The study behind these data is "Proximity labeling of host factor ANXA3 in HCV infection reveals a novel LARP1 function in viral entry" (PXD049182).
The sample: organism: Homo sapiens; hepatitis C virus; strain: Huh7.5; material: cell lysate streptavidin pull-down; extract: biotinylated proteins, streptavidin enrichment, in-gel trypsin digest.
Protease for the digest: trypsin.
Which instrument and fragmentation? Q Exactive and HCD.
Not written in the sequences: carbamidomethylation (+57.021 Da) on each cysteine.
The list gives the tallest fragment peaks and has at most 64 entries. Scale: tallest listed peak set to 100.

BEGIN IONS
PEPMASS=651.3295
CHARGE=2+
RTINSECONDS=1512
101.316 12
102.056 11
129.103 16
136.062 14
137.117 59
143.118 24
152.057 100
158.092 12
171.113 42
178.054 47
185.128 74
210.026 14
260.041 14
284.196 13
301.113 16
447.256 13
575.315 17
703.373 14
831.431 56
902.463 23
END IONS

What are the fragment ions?
  185.13 y1 +R[Label:13C(6)15N(4)]
  284.20 y2 +V
  447.26 y3 +Y
  575.32 y4 +Q
  703.37 y5 +Q
  831.43 y6 +Q
  902.46 y7 +A
  171.11 b2 +VA
  143.12 a2
  301.11 ADN internal

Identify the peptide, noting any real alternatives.
VADNAQQQYVR[Label:13C(6)15N(4)]
Estimated confidence: secure

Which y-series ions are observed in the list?
y1, y2, y3, y4, y5, y6 and y7.

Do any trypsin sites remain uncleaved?
Missed sites: 0.